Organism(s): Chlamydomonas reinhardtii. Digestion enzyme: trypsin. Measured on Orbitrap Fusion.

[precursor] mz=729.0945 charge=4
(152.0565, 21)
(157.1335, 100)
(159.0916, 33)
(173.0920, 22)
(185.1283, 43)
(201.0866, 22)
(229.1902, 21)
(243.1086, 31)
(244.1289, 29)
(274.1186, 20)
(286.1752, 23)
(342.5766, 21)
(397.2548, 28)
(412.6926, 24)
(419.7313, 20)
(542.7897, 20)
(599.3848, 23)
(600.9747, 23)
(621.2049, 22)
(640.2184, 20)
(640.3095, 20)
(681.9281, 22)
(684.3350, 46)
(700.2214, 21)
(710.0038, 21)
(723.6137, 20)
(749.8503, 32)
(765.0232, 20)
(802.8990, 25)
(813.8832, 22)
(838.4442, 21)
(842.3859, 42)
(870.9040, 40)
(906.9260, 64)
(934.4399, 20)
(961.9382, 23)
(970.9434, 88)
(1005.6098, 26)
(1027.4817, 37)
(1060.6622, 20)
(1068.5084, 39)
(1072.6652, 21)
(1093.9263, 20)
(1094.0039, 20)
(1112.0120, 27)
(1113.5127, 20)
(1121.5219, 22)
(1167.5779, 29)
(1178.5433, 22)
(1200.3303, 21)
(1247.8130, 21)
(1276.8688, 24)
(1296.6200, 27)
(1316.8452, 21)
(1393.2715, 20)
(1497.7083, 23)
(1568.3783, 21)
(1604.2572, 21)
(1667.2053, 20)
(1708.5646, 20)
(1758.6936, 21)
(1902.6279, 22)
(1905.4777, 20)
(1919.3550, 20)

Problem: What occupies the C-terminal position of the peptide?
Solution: K = lysine.

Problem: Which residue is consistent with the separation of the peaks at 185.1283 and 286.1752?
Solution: Peak-to-peak difference 101.0469; matches threonine (T), residue mass 101.0477.

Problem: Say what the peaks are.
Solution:
| m/z | ion |
|---|---|
| 157.1335 | a2 |
| 159.0916 | imm W |
| 173.0920 | TA internal |
| 185.1283 | b2 |
| 201.0866 | EA internal |
| 243.1086 | NQ internal |
| 244.1289 | TAA internal |
| 286.1752 | b3 |
| 397.2548 | y3 |
| 684.3350 | y11^2 |
| 749.8503 | y12^2 |
| 813.8832 | y13^2 |
| 842.3859 | b8-18 |
| 870.9040 | y14^2 |
| 961.9382 | y16-18^2 |
| 970.9434 | y16^2 |
| 1027.4817 | y17^2 |
| 1068.5084 | y8 |
| 1112.0120 | y18-17^2 |
| 1167.5779 | y9 |
| 1296.6200 | y10 |

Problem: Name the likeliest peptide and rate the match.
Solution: ALTAAMDWLEANQMAEVEEFEHHLK
Confidence in the match: 99%
Other possibilities: none found